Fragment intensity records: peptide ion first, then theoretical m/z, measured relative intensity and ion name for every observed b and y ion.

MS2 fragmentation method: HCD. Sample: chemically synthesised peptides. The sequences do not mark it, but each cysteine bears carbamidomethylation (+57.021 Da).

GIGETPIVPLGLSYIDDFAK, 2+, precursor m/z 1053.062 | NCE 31
(147.113, 2) (y1)
(171.113, 5) (b2)
(218.150, 2) (y2)
(228.134, 5) (b3)
(357.177, 5) (b4)
(365.218, 3) (y3)
(458.225, 15) (b5)
(480.245, 5) (y4)
(555.277, 3) (b6)
(595.272, 7) (y5)
(668.361, 8) (b7)
(669.851, 6) (y12^2)
(708.356, 5) (y6)
(719.385, 3) (y13^2)
(767.430, 18) (b8)
(824.453, 5) (y15^2)
(871.420, 4) (y7)
(874.977, 2) (y16^2)
(958.452, 8) (y8)
(977.567, 1) (b10)
(1071.536, 3) (y9)
(1128.557, 9) (y10)
(1241.641, 4) (y11)
(1338.694, 100) (y12)
(1437.762, 12) (y13)
(1550.846, 3) (y14)
(1647.899, 22) (y15)
(1748.947, 2) (y16)

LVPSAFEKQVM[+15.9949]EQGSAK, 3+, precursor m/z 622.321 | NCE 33
(147.113, 17) (y1)
(213.160, 37) (b2)
(218.150, 11) (y2)
(305.182, 7) (y3)
(362.203, 21) (y4)
(490.262, 12) (y5)
(497.237, 18) (y9^2)
(619.305, 18) (y6)
(625.806, 14) (y11^2)
(699.340, 33) (y12^2)
(734.859, 53) (y13^2)
(766.340, 24) (y7)
(778.375, 100) (y14^2)
(826.901, 82) (y15^2)
(865.408, 26) (y8)
(993.467, 24) (y9)
(1121.562, 10) (y10)
(1250.604, 5) (y11)

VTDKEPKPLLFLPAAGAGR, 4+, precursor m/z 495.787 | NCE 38
(152.092, 1) (y3^2)
(175.119, 13) (y1)
(180.603, 1) (y4^2)
(201.123, 17) (b2)
(216.122, 3) (y5^2)
(232.140, 10) (y2)
(300.167, 44) (y7^2)
(303.178, 9) (y3)
(316.150, 3) (b3)
(356.709, 1) (y8^2)
(360.199, 66) (y4)
(431.236, 100) (y5)
(444.245, 9) (b4)
(502.273, 82) (y6)
(504.790, 2) (b9^2)
(561.332, 5) (b10^2)
(573.288, 28) (b5)
(599.326, 90) (y7)
(634.866, 7) (b11^2)
(670.341, 3) (b6)
(691.408, 4) (b12^2)
(739.935, 1) (b13^2)
(798.436, 4) (b7)
(859.478, 1) (y9)
(895.488, 1) (b8)
(972.562, 1) (y10)
(1008.572, 2) (b9)
(1121.656, 3) (b10)
(1182.699, 4) (y12)
(1268.725, 3) (b11)
(1381.809, 1) (b12)

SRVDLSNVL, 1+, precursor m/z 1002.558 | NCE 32
(244.140, 11) (b2)
(343.209, 7) (b3)
(458.236, 100) (b4)
(571.320, 17) (b5)
(772.395, 26) (b7)
(871.463, 17) (b8)

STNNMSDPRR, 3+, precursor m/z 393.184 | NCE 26
(175.119, 11) (y1)
(189.087, 7) (b2)
(214.640, 100) (y3^2)
(315.670, 2) (y5^2)
(381.190, 5) (y6^2)
(417.173, 2) (b4)
(428.273, 10) (y3)
(438.211, 11) (y7^2)
(495.233, 54) (y8^2)
(545.757, 6) (y9^2)
(548.213, 3) (b5)
(630.332, 1) (y5)

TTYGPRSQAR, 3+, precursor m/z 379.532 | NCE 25
(175.119, 6) (y1)
(203.103, 9) (b2)
(357.704, 5) (y6^2)
(386.215, 24) (y7^2)
(467.746, 100) (y8^2)
(518.270, 25) (y9^2)
(763.373, 2) (b7)